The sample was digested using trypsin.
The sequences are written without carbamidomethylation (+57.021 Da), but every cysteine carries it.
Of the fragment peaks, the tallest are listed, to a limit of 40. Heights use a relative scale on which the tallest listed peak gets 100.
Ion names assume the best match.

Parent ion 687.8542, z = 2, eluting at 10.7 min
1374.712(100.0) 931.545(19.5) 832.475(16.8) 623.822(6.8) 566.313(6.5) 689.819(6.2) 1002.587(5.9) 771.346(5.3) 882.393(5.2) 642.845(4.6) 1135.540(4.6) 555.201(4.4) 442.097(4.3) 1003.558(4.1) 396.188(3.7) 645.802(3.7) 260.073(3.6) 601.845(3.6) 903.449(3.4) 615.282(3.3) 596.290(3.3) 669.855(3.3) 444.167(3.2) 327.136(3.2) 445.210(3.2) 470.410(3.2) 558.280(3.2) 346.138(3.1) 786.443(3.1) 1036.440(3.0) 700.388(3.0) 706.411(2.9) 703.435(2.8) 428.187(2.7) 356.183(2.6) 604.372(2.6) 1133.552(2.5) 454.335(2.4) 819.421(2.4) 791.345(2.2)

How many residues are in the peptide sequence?
Number of residues: 13.

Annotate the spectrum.
y5 = 604.372, y6 +V = 703.435, y7 +E = 832.475, y8 +V = 931.545, y9 +A = 1002.587, y10++ +E = 566.313, y11++ +D = 623.822, b5 = 444.167, b8 +VEV = 771.346, b9-H2O = 882.393, precursor = 1374.712

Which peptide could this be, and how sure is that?
AGDEAVEVEVTKK [very strong]

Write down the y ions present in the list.
y5, y6, y7, y8, y9, y10 and y11.

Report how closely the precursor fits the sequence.
Error in ppm: -7.3 (calculated m/z 687.8592).

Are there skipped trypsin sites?
1 altogether: after K12.